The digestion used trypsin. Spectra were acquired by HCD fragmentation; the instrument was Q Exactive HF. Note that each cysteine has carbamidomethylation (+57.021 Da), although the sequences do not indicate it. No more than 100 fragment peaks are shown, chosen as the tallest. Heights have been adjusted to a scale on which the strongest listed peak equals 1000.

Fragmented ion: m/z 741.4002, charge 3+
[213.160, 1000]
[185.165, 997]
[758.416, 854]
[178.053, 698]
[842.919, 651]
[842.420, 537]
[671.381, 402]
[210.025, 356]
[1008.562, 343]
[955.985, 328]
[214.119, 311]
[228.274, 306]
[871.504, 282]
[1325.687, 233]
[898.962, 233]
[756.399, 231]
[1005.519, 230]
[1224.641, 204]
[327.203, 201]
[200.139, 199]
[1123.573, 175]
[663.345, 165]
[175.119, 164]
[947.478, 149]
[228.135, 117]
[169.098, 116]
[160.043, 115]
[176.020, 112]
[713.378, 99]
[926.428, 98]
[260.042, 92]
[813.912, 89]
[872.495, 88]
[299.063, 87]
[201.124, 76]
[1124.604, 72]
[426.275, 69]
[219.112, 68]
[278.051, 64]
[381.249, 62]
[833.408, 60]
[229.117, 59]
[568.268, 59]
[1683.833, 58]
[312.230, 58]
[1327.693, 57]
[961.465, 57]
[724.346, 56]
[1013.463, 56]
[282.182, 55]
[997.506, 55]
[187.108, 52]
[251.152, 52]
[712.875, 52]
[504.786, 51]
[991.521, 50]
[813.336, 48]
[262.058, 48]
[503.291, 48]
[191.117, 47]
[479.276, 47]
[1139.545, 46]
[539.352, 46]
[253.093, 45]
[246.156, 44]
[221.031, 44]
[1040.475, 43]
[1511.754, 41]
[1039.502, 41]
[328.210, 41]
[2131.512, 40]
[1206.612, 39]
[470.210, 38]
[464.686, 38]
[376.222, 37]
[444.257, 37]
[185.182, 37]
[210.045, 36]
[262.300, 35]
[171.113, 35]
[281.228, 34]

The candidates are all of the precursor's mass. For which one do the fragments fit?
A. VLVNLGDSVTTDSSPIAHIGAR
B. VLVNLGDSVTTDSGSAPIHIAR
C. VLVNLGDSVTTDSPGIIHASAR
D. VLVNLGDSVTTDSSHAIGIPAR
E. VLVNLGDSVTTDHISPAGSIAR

The answer is VLVNLGDSVTTDHISPAGSIAR, option E. A count of matched b and y ions gives 21 for A, 21 for B, 21 for C, 21 for D and 24 for E.

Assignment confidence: near certain, 99%
Peaks accounted for:
* 169.098 = int(PA)
* 171.113 = int(LG)
* 175.119 = y1
* 185.165 = a2
* 187.108 = int(SV)
* 200.139 = int(NL-CO)
* 201.124 = int(VT)
* 213.160 = b2
* 214.119 = int(VN)
* 228.135 = int(NL)
* 246.156 = y2
* 251.152 = int(HI)
* 253.093 = int(DH)
* 312.230 = b3
* 327.203 = int(LVN)
* 426.275 = b4
* 503.291 = y5
* 504.786 = y10 2+
* 539.352 = b5
* 663.345 = y13 2+
* 671.381 = y7
* 712.875 = y14 2+
* 756.399 = y15 2+
* 758.416 = y8
* 813.912 = y16 2+
* 833.408 = y17-H2O 2+
* 842.420 = y17 2+
* 842.919 = y17 2+ iso1
* 871.504 = y9
* 898.962 = y18 2+
* 947.478 = y19-NH3 2+
* 955.985 = y19 2+
* 991.521 = y10-NH3
* 1005.519 = y20 2+
* 1008.562 = y10
* 1123.573 = y11
* 1206.612 = y12-H2O
* 1224.641 = y12
* 1325.687 = y13
* 1683.833 = y17